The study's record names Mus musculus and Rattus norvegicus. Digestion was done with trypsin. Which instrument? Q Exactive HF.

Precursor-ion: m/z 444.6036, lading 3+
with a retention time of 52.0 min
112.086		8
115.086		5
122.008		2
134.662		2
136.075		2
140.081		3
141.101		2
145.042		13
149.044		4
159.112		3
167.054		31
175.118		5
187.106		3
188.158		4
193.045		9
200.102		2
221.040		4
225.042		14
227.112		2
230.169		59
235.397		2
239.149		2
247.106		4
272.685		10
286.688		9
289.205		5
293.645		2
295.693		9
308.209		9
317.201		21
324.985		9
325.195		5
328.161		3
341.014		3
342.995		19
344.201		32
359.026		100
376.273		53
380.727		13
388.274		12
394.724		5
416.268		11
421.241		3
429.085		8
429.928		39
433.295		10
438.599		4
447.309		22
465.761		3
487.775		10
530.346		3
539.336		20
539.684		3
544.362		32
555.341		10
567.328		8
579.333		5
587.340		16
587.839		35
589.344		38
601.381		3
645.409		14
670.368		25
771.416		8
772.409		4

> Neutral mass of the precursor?
1330.789 Da, i.e. (m/z − 1.00728) × 3.

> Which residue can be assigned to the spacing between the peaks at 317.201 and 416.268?
That is a gap of 99.067, so it matches valine (V) (residue mass 99.068).

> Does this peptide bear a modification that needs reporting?
Yes. Modification(s): a TMT 6/10/11-plex tag on the N-terminus and a TMT 6/10/11-plex tag on K8.

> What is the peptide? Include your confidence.
(+229.16)-SVRDTPAK(+229.16), 99%

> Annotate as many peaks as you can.
112.09 immonium R-NH3 | 230.17 tag ion | 272.69 y3^2 | 286.69 b3^2 | 289.21 a1 | 317.20 b1 | 344.20 b4^2 | 376.27 y1 | 388.27 a2 | 394.72 b5^2 | 416.27 b2 | 438.60 p-H2O^3 | 447.31 y2 | 544.36 y3 | 555.34 b3-NH3 | 645.41 y4 | 670.37 b4-NH3 | 771.42 b5-NH3

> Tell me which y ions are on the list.
y1, y2, y3 and y4.

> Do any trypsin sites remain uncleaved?
missed=1; after R3.

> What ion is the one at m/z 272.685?
You are looking at y3^2 at m/z 272.685, which corresponds to the last 3 residues (PAK), charge 2+.

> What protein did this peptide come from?
Nucleophosmin (Npm1, Q61937, Mus musculus), residues 194 to 201; it is shared, with other genes numbering 1.